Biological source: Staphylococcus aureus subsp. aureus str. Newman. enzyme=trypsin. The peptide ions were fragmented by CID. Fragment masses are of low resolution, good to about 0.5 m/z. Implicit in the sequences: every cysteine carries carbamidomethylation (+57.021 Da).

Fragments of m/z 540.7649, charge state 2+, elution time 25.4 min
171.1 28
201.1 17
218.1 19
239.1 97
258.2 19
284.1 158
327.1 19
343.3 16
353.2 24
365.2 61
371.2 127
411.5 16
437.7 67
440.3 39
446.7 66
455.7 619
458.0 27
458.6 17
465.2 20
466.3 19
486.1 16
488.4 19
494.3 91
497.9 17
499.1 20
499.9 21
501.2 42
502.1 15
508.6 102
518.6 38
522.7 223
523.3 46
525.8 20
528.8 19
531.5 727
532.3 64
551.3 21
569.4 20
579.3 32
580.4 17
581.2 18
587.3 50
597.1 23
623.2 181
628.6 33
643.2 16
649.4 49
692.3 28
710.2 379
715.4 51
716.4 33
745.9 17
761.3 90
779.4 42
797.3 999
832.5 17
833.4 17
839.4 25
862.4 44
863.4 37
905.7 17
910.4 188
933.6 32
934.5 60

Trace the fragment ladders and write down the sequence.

The precursor is at m/z 540.7649, its charge is 2+, and its neutral mass is 1079.515 Da.

y series, read from the C-terminus, starting from water plus a proton (19.018):
y2 218.1: +199.1 = maybe A + K/Q; order not shown
y3 365.2: +147.1 = possibly F, or M(+15.99)
y4 494.3: +129.1 = E
y5 623.2: +128.9 = E
y6 710.2: +87.0 = S
y7 797.3: +87.1 = S
y8 910.4: +113.1 = L/I
From the end of the y ladder to the whole peptide (MH+): 170.1 = maybe A + V, or G + L/I; order not shown

The b series is read from the N-terminus and starts from a proton (1.007):
b2 171.1: +170.1 = maybe A + V, or G + L/I; order not shown
b3 284.1: +113.0 = L/I
b4 371.2: +87.1 = S
b6 587.3: +216.1 = maybe D + T, or E + S; order not shown
b8 863.4: +276.1 = maybe E + F, or E + M(+15.99), or L/I + Y; order not shown
b9 934.5: +71.1 = A
Remaining mass between the last b ion and MH+ - H2O: 128.0 = K/Q

Sequence with mass gaps: [170.1 Da]LSSEE[147.1 Da]A(K/Q). Any L could be I.

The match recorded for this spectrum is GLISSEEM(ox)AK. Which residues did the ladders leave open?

- GL: calculated 170.106, observed 170.1
- M(ox): calculated 147.035, observed 147.1
The peptide's calculated mass is 1079.517 Da.

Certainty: 99%
Interpreted peaks:
* 218.1 = y(2) +AK
* 365.2 = y(3) +M(ox)
* 494.3 = y(4) +E
* 623.2 = y(5) +E
* 710.2 = y(6) +S
* 797.3 = y(7) +S
* 910.4 = y(8) +I
* 455.7 = y(8)²⁺
* 171.1 = b(2) +GL
* 284.1 = b(3) +I
* 371.2 = b(4) +S
* 587.3 = b(6) +SE
* 863.4 = b(8) +EM(ox)
* 934.5 = b(9) +A
* 692.3 = y(6)-H2O
* 353.2 = b(4)-H2O
* 440.3 = b(5)-H2O
* 531.5 = parent-H2O²⁺